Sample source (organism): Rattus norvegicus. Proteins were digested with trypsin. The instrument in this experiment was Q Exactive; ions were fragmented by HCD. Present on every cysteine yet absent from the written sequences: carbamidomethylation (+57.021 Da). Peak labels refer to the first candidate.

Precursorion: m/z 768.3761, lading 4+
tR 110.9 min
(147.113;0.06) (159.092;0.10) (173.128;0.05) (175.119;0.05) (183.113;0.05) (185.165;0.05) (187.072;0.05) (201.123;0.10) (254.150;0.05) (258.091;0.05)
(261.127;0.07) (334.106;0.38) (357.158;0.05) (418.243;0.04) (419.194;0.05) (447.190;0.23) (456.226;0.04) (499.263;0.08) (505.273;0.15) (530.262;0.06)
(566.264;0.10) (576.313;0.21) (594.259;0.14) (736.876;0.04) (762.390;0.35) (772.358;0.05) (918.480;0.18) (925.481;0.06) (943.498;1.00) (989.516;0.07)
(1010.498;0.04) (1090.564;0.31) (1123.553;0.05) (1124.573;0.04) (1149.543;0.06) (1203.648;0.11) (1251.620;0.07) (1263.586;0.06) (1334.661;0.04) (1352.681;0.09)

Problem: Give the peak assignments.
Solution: 175.12 y1+; 418.24 y4+; 505.27 y5+; 576.31 y6+; 762.39 y7+; 918.48 y9+; 989.52 y10+; 1149.54 y11+; 1263.59 y12+; 201.12 b2+; 1010.50 b10+; 1251.62 b12+; 1352.68 b13+; 566.26 y11-H2O++; 183.11 b2-H2O+; 254.15 b3-H2O+; 1334.66 b13-H2O+; 173.13 a2+; 357.16 internal-PCV; 456.23 internal-PCVV; 159.09 Imm-W

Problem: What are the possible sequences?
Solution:
  VTAVETQHGSIQTPCVVNCAGVWASSVGR 0.99

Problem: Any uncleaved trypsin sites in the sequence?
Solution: None were missed.